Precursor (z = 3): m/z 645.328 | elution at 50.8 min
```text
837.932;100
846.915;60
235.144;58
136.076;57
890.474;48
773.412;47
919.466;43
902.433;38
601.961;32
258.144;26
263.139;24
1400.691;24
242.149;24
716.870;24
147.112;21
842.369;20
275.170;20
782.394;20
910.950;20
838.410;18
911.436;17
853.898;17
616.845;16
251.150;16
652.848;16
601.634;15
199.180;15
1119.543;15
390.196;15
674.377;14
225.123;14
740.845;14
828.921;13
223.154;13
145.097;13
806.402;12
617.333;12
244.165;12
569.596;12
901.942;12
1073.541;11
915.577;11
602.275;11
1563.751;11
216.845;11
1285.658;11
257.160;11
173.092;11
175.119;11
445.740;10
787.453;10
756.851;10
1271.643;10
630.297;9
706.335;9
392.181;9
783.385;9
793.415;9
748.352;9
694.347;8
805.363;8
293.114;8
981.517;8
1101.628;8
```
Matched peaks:
147.112,y1
225.123,b2-NH3
242.149,b2
258.144,y2-H2O
616.845,y9++
674.377,y5
782.394,y12++
787.453,y6
838.410,y13-NH3++
846.915,y13++
901.942,y14-H2O++
902.433,y14-NH3++
910.950,y14++
915.577,y7
1101.628,y8
Candidate: IQEESDMWKIRELEK (very high, 99%)
Modified residues: none
Bond coverage: 9 of 14
Species: Mus musculus
Neutral mass: 1932.962 Da
Likely also present: TANDPVNYLER, 2+, precursor 646.32. Ions: b2 173.092, y1 175.119, y5 694.347, y6 793.415, y7 890.474, y9 1119.543

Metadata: The sample material stems from Mus musculus. Conditions of this sample: strain: NRAS-mutated mouse melanoma cells; material: cultured melanoma cells; medium: HAM F-12 with 10% fetal bovine serum; extract: anti-ARAF immunoprecipitation, on-bead tryptic digest. The protease here was trypsin. Fragmentation by HCD; spectra measured on Q Exactive HF-X.